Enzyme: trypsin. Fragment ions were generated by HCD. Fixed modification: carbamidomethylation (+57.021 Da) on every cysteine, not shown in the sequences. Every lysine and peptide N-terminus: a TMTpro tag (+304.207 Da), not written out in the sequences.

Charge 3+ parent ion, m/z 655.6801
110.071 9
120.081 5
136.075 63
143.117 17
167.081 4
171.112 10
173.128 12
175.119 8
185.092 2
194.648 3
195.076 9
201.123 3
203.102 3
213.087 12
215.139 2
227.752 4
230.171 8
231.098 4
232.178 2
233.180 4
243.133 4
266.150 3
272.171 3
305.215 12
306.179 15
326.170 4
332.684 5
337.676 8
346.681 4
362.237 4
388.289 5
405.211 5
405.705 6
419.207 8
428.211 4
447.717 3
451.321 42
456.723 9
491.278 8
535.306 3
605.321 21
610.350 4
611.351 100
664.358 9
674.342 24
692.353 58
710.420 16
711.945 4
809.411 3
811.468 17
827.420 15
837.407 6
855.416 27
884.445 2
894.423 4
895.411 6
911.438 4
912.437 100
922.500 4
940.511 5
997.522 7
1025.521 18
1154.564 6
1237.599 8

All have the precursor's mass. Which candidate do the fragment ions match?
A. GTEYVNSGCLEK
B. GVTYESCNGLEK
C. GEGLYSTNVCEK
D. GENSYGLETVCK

D, which is GENSYGLETVCK. Matched b and y ions by option: 3 for A, 2 for B, 3 for C and 14 for D.

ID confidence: secure, 99%
Fragment ions: 912.437 [b6], 611.351 [y2], 136.075 [imm Y], 692.353 [b4], 451.321 [y1], 855.416 [b5], 674.342 [b4-H2O], 605.321 [b3], 1025.521 [b7], 143.117 [internal-GL-CO], 811.468 [y4], 710.420 [y3], 306.179 [y2^2], 827.420 [a5], 173.128 [internal-TV-CO], 305.215 [cleaved tag], 213.087 [internal-ET-H2O], 171.112 [internal-GL], 664.358 [a4], 491.278 [b2], 1237.599 [b9-H2O], 997.522 [a7], 837.407 [b5-H2O], 1154.564 [b8], 895.411 [b6-NH3], 940.511 [y5], 243.133 [internal-LE], 922.500 [y5-H2O], 362.237 [b1], 231.098 [internal-ET], 894.423 [b6-H2O], 203.102 [internal-ET-CO], 201.123 [internal-TV], 215.139 [internal-LE-CO], 884.445 [a6]